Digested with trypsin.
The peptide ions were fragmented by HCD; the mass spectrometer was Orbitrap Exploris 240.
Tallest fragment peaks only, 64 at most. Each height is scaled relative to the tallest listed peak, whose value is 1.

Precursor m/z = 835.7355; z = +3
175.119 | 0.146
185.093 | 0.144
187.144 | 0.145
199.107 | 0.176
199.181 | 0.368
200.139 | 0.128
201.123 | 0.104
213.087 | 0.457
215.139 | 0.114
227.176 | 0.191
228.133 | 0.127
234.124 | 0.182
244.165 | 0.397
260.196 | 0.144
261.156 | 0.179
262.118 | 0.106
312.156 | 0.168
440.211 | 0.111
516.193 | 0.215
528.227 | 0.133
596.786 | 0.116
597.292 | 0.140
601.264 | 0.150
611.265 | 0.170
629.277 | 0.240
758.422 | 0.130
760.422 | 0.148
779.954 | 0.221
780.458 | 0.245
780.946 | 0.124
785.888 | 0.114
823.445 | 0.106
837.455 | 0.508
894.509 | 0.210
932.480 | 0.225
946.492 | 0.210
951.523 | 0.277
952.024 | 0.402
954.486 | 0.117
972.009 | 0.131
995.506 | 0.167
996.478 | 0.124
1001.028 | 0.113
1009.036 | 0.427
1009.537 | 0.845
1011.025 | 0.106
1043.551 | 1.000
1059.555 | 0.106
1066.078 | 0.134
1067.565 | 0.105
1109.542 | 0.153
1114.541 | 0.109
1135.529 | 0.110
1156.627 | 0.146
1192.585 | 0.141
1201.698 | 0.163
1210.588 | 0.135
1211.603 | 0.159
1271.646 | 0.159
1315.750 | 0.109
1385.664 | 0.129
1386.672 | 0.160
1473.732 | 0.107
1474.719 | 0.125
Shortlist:
1. PDVQFTWFVDGVETHTATTEPK, 0.55
Marked peaks:
m/z 185.093: a2
m/z 213.087: b2
m/z 244.165: y2
m/z 312.156: b3
m/z 440.211: b4
m/z 1114.541: y10
m/z 1385.664: y13
m/z 1386.672: y13 M+1